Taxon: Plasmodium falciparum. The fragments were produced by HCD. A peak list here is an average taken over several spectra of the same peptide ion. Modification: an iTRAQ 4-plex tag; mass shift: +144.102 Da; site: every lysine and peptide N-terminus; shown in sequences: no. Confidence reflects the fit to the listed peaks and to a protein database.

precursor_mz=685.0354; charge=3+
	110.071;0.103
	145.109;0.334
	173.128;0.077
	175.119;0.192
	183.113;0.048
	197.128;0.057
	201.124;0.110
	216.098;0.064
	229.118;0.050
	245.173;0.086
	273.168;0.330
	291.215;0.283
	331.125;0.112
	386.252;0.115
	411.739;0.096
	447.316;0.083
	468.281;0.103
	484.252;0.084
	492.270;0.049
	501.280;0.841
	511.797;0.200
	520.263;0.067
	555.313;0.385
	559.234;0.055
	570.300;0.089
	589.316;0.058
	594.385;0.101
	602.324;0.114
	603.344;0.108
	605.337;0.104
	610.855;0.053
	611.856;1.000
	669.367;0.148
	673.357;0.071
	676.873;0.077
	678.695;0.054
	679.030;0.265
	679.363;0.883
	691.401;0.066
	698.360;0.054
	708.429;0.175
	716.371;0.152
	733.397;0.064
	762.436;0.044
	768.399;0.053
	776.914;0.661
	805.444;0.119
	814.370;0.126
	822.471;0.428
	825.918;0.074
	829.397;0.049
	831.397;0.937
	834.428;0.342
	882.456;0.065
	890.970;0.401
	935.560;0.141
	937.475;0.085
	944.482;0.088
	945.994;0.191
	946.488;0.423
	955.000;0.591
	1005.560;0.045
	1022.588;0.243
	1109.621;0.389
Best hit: QLDSQDISSLNNFKR - 99%
Calculated mass: 2052.0844 Da; Matched intensity: 81%; Backbone bonds with an ion: 14 of 14
Fragment annotation: y9(2+) 611.856, b6 831.397, prec-NH3(3+) 679.363, b3 501.280, y12(2+) 776.914, y5 822.471, y14(2+) 890.970, y8 1109.621, y8(2+) 555.313, y13(2+) 834.428, whole tag 145.109, b1 273.168, prec-H2O(3+) 679.030, y7 1022.588, y7(2+) 511.797, y1 175.119, y4 708.429, b5 716.371, y10(2+) 669.367, y6 935.560, b6-NH3 814.370, y5-NH3 805.444, b2 386.252, int. DSQ 331.125, int. IS 201.124, y9-NH3(2+) 603.344, y6(2+) 468.281, y3 594.385, y5(2+) 411.739, b4-H2O 570.300, b7 944.482, a1 245.173, b3-NH3 484.252, y2 447.316, int. IS-CO 173.128, y13-NH3(2+) 825.918, y4-NH3 691.401, y14-NH3(2+) 882.456, y11(2+) 733.397, int. SQ 216.098, b5-H2O 698.360, y12-NH3(2+) 768.399, int. LD 229.118, int. IS-H2O 183.113, y7-NH3 1005.560